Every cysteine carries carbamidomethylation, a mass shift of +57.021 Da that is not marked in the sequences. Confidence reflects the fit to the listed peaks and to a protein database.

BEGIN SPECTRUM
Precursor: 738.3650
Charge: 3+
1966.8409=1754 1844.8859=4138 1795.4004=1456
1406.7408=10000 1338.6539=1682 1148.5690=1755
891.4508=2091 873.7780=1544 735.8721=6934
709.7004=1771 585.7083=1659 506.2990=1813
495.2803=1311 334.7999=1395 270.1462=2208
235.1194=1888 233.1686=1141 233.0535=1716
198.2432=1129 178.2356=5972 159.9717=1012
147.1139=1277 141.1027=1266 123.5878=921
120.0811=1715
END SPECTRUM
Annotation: 1406.7408 [y12-CH4SO], 735.8721 [y12 2+], 1844.8859 [y16], 270.1462 [b3], 506.2990 [y4], 1148.5690 [y9-NH3], 120.0811 [F immonium], 141.1027 [a2]
Interpretation: APTVGTTDPHALFHM[Oxidation]DAFLR, probability 60%
Measured neutral mass: 2212.073 Da

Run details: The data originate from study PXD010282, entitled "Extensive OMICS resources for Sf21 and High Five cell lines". Organisms in this study: Spodoptera frugiperda and Trichoplusia ni. Proteogenomic resource study building genome assemblies and gene predictions for the insect cell lines Sf21 (Spodoptera frugiperda) and High Five (Trichoplusia ni). Deep proteomes of each cell line were acquired to validate predicted genes; there is no experimental treatment. Sample conditions: strain: High Five; material: cells; extract: tryptic peptides, high pH reversed-phase prefractionated; method: MaxQuant Andromeda peak list, HCD FTMS. The peptides result from digestion with trypsin. Fragments with a clear isotope pattern were recalculated as singly charged ions.